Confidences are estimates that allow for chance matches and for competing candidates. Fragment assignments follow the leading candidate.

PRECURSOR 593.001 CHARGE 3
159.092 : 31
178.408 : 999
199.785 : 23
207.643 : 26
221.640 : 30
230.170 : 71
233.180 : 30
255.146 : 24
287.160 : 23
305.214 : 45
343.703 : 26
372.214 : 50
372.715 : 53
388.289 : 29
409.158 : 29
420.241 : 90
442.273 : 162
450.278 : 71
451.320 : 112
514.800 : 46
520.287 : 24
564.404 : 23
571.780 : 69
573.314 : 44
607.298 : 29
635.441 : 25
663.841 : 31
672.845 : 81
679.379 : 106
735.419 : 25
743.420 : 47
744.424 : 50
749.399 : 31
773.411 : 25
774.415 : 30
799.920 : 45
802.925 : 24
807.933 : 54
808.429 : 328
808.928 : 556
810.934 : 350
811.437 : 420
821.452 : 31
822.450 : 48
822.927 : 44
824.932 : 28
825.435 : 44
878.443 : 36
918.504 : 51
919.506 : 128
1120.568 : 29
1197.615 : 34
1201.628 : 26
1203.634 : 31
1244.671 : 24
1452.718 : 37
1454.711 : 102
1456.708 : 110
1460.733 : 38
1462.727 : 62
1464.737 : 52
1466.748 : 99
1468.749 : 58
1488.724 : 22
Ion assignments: intact tag 305.21; b1 420.24; y5++ 450.28; y1 451.32; y6++ 514.80; y2 564.40; y3 635.44; y9++ 679.38; b4 749.40; b5 878.44; y8 1244.67
Top hit: (tmtpro)-DLSEELEALK(tmtpro) and a sodium ion in place of a proton (+21.982 Da), position not fixed by the fragments [40%] / something else [60%]
Neutral mass: 1775.981 Da

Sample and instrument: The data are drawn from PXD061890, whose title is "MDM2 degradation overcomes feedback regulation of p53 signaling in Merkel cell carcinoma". The biological material was derived from Homo sapiens. Proteins were proteolysed with trypsin. Instrument = Orbitrap Fusion Lumos; fragmentation = HCD.